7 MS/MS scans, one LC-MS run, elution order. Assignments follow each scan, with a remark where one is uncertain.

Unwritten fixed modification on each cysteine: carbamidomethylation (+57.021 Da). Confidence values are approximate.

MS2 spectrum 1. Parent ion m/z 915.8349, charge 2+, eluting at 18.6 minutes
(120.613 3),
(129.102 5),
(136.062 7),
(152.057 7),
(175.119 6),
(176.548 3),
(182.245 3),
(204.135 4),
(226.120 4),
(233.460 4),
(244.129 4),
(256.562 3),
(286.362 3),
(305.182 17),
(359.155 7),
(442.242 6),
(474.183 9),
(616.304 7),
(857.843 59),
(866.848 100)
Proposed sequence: KDDDS[Phospho]DDESQSSHTGK
Estimated probability: 50%
Other possibilities: KDDDSDDES[Phospho]QSSHTGK 35%
Localization is not certain.
Protein match: E3 UFM1-protein ligase 1 (UFL1, O94874)
Observed mass: 1829.655 Da
Assignments (first sequence): 129.102 = y1-H2O | 204.135 = y2 | 226.120 = b2-H2O | 244.129 = b2 | 305.182 = y3 | 359.155 = b3 | 442.242 = y4 | 474.183 = b4 | 616.304 = y6 | 866.848 = precursor-H3PO4(2+)

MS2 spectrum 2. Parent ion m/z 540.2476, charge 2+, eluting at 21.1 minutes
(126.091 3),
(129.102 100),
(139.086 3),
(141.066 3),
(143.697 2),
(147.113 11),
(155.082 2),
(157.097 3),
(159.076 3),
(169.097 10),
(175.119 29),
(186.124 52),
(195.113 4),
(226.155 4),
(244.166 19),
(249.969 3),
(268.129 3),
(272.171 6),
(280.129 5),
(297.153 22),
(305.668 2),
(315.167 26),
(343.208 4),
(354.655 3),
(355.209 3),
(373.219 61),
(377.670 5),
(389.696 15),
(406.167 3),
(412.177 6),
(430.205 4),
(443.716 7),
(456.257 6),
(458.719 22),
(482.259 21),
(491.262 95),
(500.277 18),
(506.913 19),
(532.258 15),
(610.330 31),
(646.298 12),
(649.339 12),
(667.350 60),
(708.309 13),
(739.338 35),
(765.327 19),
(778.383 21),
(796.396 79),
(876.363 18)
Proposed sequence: GKEGPGT[Phospho]PTR
Estimated probability: 98%
PTMs: phosphorylation on T7
Calculated mass: 1078.4808 Da
Error: -0.2 ppm
Matched intensity: 58%
Cleavages seen: 5 of 9
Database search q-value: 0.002
Protein match: Zinc finger and BTB domain-containing protein 16 (ZBTB16, Q05516)
Observed mass: 1078.481 Da
Assignments: 155.082 = internal-GP | 169.097 = b2-NH3 | 175.119 = y1 | 186.124 = b2 | 297.153 = b3-H2O | 305.668 = y6-H3PO4(2+) | 315.167 = b3 | 354.655 = y6(2+) | 355.209 = y3-H2O | 373.219 = y3 | 456.257 = y4-H3PO4 | 491.262 = precursor-H3PO4(2+) | 610.330 = y6-H3PO4 | 667.350 = y7-H3PO4 | 708.309 = y6 | 765.327 = y7 | 796.396 = y8-H3PO4 | 876.363 = y8-H2O

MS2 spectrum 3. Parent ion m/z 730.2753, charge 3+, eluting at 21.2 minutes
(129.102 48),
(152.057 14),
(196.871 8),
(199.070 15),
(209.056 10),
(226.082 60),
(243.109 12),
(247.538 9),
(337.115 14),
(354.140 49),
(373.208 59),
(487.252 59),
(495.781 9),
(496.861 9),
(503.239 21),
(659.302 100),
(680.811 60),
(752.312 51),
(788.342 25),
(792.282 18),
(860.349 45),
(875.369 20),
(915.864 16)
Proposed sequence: ENQSEGKGSDS[Phospho]DSEGDNPEK
Estimated probability: 45%
Other possibilities: ENQSEGKGS[Phospho]DSDSEGDNPEK 40%
Localization is not certain.
Protein match: Vacuolar protein sorting-associated protein 4A (VPS4A, Q9UN37)
Observed mass: 2187.804 Da
Assignments (first sequence): 129.102 = y1-H2O | 226.082 = b2-H2O | 243.109 = internal-NQ | 354.140 = b3-H2O | 373.208 = y3 | 487.252 = y4 | 659.302 = y6 | 752.312 = y15-H3PO4(2+) | 788.342 = y7 | 860.349 = y17-H3PO4(2+) | 875.369 = y8

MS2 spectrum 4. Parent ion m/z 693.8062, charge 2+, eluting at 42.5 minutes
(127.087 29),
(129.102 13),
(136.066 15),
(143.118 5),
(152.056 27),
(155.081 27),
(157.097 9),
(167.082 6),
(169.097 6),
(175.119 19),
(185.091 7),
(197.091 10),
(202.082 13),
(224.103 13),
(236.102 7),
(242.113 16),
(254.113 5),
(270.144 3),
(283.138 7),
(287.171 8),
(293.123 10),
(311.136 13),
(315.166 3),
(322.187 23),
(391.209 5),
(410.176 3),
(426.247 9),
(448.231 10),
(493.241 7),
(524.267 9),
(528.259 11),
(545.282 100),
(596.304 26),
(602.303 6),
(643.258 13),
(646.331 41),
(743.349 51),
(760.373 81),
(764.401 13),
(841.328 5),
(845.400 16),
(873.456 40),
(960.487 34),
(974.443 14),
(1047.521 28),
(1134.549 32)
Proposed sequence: GPSSSLNTPGS[Phospho]FR
Estimated probability: 99%
PTMs: phosphorylation on S11
Calculated mass: 1385.5977 Da
Error: +0.1 ppm
Matched intensity: 66%
Cleavages seen: 5 of 12
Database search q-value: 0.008
Protein match: Nuclear distribution protein nudE homolog 1 (NDE1, Q9NXR1)
Observed mass: 1385.598 Da
Assignments: 127.087 = a2 | 155.081 = b2 | 157.097 = internal-PS-CO | 167.082 = internal-PS-H2O | 175.119 = y1 | 185.091 = internal-PS | 224.103 = b3-H2O | 242.113 = b3 | 311.136 = b4-H2O | 315.166 = internal-SLN | 322.187 = y2 | 391.209 = y3-H3PO4 | 448.231 = y4-H3PO4 | 524.267 = y10-H3PO4(2+) | 545.282 = y5-H3PO4 | 643.258 = y5 | 646.331 = y6-H3PO4 | 760.373 = y7-H3PO4 | 841.328 = y7-NH3 | 873.456 = y8-H3PO4 | 960.487 = y9-H3PO4 | 1047.521 = y10-H3PO4 | 1134.549 = y11-H3PO4

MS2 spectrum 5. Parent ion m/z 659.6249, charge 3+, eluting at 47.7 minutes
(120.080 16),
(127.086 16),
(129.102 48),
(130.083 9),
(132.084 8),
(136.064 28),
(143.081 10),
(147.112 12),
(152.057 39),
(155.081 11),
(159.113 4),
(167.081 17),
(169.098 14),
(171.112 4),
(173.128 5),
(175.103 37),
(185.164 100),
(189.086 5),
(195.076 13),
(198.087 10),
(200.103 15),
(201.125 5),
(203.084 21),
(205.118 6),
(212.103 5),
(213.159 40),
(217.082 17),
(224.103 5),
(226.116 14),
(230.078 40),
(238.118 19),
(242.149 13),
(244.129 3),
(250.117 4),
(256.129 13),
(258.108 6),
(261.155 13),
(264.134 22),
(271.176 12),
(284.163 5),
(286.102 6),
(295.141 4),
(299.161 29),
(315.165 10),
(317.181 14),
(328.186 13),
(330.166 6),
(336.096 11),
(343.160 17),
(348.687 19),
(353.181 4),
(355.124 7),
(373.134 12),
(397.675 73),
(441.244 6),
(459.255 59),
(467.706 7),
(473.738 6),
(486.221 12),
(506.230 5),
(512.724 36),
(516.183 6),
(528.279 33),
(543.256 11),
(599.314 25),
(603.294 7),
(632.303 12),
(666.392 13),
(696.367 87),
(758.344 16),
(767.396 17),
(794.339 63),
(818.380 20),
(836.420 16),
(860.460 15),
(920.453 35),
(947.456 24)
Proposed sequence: VLDTSSLT[Phospho]QSAPAS[Phospho]PTNK
Estimated probability: 50%
Other possibilities: VLDTSSLTQS[Phospho]APAS[Phospho]PTNK 45%
Localization is not certain.
Protein match: Regulatory-associated protein of mTOR (RPTOR, Q8N122)
Observed mass: 1975.853 Da
Assignments (first sequence): 129.102 = y1-H2O | 147.112 = y1 | 169.098 = internal-AP | 173.128 = internal-SL-CO | 185.164 = a2 | 189.086 = internal-TS | 201.125 = internal-SL | 213.159 = b2 | 217.082 = internal-DT | 238.118 = internal-SAP-H2O | 244.129 = y2-NH3 | 256.129 = internal-SAP | 261.155 = y2 | 328.186 = b3 | 330.166 = internal-LDT | 336.096 = internal-PAS[Phospho] | 348.687 = y7-H3PO4(2+) | 397.675 = y7(2+) | 441.244 = y4-H2O | 459.255 = y4 | 467.706 = y9-H2O(2+) | 528.279 = y5-H3PO4 | 599.314 = y6-H3PO4 | 603.294 = b6 | 696.367 = y7-H3PO4 | 767.396 = y8-H3PO4 | 794.339 = y7

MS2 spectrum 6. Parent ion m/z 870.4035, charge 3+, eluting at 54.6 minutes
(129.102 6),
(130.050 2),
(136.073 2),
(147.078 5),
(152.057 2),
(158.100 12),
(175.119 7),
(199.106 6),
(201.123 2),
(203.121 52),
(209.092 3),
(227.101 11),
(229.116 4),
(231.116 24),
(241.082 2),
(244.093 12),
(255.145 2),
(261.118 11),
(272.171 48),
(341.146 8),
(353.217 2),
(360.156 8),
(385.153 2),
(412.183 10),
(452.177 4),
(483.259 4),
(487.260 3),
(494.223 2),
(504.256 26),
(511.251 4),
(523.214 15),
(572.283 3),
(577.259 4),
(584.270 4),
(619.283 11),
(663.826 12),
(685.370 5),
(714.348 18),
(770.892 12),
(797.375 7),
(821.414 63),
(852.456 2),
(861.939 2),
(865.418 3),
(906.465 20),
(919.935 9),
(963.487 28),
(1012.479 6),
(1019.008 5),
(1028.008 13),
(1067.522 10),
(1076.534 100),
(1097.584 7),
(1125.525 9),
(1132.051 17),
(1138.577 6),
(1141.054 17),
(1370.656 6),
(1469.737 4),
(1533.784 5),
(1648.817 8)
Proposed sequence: MVEPENAVTITPLRPEDDYS[Phospho]PR
Estimated probability: 99%
PTMs: phosphorylation on S20
Calculated mass: 2608.1880 Da
Error: +0.2 ppm
Matched intensity: 76%
Cleavages seen: 6 of 21
Protein match: Protein scribble homolog (SCRIB, Q14160)
Observed mass: 2608.189 Da
Assignments: 136.073 = Y immonium | 175.119 = y1 | 199.106 = internal-TP | 201.123 = internal-VT | 203.121 = a2 | 209.092 = internal-EP-H2O | 227.101 = internal-EP | 229.116 = internal-VE | 231.116 = b2 | 244.093 = internal-EN | 255.145 = y2-NH3 | 272.171 = y2 | 341.146 = internal-PEN | 360.156 = b3 | 412.183 = internal-PENA | 504.256 = y4-H3PO4 | 511.251 = internal-PENAV | 619.283 = y5-H3PO4 | 663.826 = y11-H3PO4(2+) | 714.348 = y12-H3PO4(2+) | 770.892 = y13-H3PO4(2+) | 821.414 = y14-H3PO4(2+) | 906.465 = y16-H3PO4(2+) | 919.935 = y15(2+) | 963.487 = y17-H3PO4(2+) | 1012.479 = y17(2+) | 1028.008 = y18-H3PO4(2+) | 1076.534 = y19-H3PO4(2+) | 1125.525 = y19(2+) | 1141.054 = y20-H3PO4(2+)

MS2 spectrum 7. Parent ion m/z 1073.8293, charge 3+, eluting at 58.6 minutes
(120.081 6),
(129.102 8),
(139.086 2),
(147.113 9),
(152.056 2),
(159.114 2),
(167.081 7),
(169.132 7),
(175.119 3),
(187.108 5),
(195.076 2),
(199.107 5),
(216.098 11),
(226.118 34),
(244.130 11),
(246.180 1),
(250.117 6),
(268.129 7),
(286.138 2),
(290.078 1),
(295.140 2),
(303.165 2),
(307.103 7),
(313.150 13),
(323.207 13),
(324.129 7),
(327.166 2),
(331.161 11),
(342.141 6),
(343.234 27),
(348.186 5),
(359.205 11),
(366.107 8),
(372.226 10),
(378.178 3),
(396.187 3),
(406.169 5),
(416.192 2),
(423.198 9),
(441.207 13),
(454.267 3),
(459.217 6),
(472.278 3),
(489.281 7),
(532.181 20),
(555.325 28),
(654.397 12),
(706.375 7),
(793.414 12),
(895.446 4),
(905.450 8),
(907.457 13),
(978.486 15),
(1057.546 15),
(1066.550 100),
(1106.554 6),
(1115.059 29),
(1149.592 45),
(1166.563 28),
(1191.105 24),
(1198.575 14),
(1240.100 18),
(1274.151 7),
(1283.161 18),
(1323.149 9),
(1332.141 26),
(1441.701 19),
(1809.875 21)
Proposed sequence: GSVSQPST[Phospho]PS[Phospho]PPKPTGIFQTSANSSFEPVK
Estimated probability: 95%
PTMs: phosphorylation on T8 and phosphorylation on S10
Calculated mass: 3218.4574 Da
Error: +2.7 ppm
Matched intensity: 66%
Cleavages seen: 16 of 29
Protein match: Protein transport protein Sec16A (SEC16A, O15027)
Observed mass: 3218.466 Da
Assignments: 120.081 = F immonium | 129.102 = y1-H2O | 147.113 = y1 | 159.114 = internal-SV-CO | 187.108 = internal-SV | 199.107 = internal-PT | 216.098 = internal-SQ | 226.118 = b3-H2O | 244.130 = b3 | 246.180 = y2 | 303.165 = a4 | 313.150 = b4-H2O | 323.207 = internal-PPK | 331.161 = b4 | 343.234 = y3 | 366.107 = internal-PST[Phospho] | 441.207 = b5-H2O | 454.267 = y4-H2O | 459.217 = b5 | 472.278 = y4 | 706.375 = y6 | 793.414 = y7 | 905.450 = y17(2+) | 907.457 = y8 | 978.486 = y9 | 1057.546 = y20-H2O(2+) | 1066.550 = y20(2+) | 1149.592 = y22-H3PO4(2+) | 1166.563 = y11 | 1198.575 = y22(2+) | 1240.100 = y23-H3PO4(2+) | 1332.141 = y25-H3PO4(2+) | 1441.701 = y13 | 1809.875 = y17

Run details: Sample species: Homo sapiens. Proteomic and phosphoproteomic profiling of a panel of AML, esophageal and hepatocellular carcinoma cell lines, each grown in three independent cultures, to train a machine learning model that ranks anti-cancer drugs by efficacy. Runs are basal profiles without drug treatment. Experimental condition: material: cancer cell line. Proteolytic enzyme: trypsin. Data acquired on Q Exactive Plus.